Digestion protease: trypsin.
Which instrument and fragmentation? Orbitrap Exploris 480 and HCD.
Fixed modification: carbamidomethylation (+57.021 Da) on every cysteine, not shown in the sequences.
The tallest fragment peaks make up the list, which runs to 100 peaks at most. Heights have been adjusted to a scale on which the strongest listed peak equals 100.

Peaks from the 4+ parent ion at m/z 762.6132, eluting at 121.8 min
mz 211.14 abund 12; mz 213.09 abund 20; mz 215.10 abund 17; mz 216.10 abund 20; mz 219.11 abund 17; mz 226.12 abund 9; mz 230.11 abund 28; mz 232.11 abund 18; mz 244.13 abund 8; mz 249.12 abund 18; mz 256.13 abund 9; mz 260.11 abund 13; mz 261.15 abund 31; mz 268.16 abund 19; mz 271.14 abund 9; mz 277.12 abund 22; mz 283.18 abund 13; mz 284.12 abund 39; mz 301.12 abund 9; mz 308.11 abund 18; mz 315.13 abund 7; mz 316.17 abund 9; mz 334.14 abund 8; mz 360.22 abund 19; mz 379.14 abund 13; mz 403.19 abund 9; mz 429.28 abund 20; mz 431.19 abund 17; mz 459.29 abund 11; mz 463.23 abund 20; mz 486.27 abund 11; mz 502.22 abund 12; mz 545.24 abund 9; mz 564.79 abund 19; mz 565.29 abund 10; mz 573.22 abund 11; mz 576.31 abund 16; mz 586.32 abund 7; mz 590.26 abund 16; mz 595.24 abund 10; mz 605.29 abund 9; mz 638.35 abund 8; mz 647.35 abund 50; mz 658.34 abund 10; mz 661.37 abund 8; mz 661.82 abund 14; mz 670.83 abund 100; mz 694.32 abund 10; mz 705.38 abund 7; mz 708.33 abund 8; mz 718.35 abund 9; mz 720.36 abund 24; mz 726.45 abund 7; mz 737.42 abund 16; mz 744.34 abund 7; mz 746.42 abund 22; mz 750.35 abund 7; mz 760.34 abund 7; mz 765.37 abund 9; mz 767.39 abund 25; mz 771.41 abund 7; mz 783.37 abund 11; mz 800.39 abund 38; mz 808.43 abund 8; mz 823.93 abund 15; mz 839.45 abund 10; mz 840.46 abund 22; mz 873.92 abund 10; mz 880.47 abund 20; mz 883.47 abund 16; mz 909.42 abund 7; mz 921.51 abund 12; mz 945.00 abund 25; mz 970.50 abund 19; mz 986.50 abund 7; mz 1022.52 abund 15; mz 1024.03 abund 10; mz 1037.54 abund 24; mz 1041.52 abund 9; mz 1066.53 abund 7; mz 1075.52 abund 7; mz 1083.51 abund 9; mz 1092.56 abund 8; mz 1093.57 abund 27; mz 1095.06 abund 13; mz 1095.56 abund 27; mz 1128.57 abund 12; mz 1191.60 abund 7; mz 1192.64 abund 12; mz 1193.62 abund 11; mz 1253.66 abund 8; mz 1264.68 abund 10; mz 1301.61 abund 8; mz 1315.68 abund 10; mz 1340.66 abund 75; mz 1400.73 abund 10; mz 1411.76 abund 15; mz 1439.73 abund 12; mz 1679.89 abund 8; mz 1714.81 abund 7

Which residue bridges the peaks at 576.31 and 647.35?
The two peaks differ by 71.04; this matches alanine (A), residue mass 71.04.

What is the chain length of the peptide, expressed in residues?
Peptide length = 29 residues.

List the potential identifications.
AFADNAPIPGEFAFCVPDSASHVALSSNR (confident, 99%)

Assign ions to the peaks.
mz,ion
219.11,b2
268.16,int. IPG
284.12,int. PGE
301.12,int. ADN
334.14,int. FAD
379.14,int. AFC
431.19,int. PGEF
463.23,y4
564.79,y11^2
573.22,b6-17
576.31,y5
590.26,b6
647.35,y6
661.82,y13-18^2
670.83,y13^2
720.36,y14^2
746.42,y7
783.37,b8-17
800.39,b8
873.92,y16^2
883.47,y8
970.50,y9
1083.51,b11
1128.57,y11
1301.61,b13
1340.66,y13
1439.73,y14